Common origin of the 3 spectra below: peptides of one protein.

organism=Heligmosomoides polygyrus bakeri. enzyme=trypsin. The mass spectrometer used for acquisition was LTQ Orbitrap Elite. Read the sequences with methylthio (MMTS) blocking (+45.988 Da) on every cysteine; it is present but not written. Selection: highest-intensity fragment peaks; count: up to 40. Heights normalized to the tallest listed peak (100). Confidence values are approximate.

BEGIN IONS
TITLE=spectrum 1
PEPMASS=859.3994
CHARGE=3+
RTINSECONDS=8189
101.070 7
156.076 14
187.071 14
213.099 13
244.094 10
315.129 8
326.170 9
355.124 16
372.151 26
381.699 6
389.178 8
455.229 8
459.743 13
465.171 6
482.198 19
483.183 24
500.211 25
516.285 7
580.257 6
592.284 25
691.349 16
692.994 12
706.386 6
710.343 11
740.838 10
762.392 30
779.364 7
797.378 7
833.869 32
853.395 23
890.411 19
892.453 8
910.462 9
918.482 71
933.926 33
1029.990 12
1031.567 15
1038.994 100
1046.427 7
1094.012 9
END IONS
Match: QGGEQPLSLGEGCDQIGVAVHELGH 99%
Identified fragments: a1 at 101.070, y1 at 156.076, internal-GE at 187.071, y2 at 213.099, internal-DQ at 244.094, internal-GEQ at 315.129, b4-17 at 355.124, b4 at 372.151, y7(2+) at 381.699, y4 at 455.229, y9(2+) at 459.743, b5-18 at 482.198, b5-17 at 483.183, b5 at 500.211, y10(2+) at 516.285, y5 at 592.284, y6 at 691.349, b7 at 710.343, y14(2+) at 740.838, y7 at 762.392, b8-18 at 779.364, b8 at 797.378, y16(2+) at 833.869, parent-18(3+) at 853.395, y17(2+) at 890.411, b9-18 at 892.453, b9 at 910.462, y9 at 918.482, y18(2+) at 933.926, y20-18(2+) at 1029.990, y10 at 1031.567, y20(2+) at 1038.994, y21-18(2+) at 1094.012

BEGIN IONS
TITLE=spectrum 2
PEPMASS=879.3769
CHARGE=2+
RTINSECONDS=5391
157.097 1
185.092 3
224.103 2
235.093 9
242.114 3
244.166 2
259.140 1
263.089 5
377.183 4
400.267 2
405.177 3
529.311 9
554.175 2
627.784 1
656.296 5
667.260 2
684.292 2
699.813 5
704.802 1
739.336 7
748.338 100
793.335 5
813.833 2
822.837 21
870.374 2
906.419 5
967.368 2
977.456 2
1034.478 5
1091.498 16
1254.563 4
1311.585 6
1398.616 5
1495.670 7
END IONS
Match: ICPSGYGGALCDERPK 99%
Identified fragments: internal-PS-28 at 157.097, internal-PS at 185.092, internal-PSG-18 at 224.103, a2 at 235.093, internal-PSG at 242.114, y2 at 244.166, b2 at 263.089, y3 at 400.267, internal-PSGY at 405.177, y4 at 529.311, y11(2+) at 627.784, y12(2+) at 656.296, b6 at 667.260, y13(2+) at 699.813, y14-18(2+) at 739.336, y14(2+) at 748.338, y6 at 793.335, y15-18(2+) at 813.833, y15(2+) at 822.837, parent-18(2+) at 870.374, y7 at 906.419, y8 at 977.456, y9 at 1034.478, y10 at 1091.498, y11 at 1254.563, y12 at 1311.585, y13 at 1398.616, y14 at 1495.670

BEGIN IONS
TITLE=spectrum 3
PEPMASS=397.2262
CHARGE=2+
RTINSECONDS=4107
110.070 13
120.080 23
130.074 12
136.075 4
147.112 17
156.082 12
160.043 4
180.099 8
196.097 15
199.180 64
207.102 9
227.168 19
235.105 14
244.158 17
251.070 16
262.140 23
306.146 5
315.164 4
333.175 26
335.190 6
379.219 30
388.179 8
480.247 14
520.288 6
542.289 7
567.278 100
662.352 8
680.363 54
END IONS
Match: ILSFADK 99%
Identified fragments: imm F at 120.080, y1 at 147.112, a2 at 199.180, y2 at 262.140, internal-SFA at 306.146, y3-18 at 315.164, y3 at 333.175, y4 at 480.247, y5 at 567.278, y6-18 at 662.352, y6 at 680.363

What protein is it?
Metalloendopeptidase (HPBE_LOCUS16642, A0A183G4Z8).

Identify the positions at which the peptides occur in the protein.
QGGEQPLSLGEGCDQIGVAVHELGH (236-260), ILSFADK (343-349), ICPSGYGGALCDERPK (777-792).

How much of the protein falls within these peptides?
covered=48; length=874 residues; coverage=5%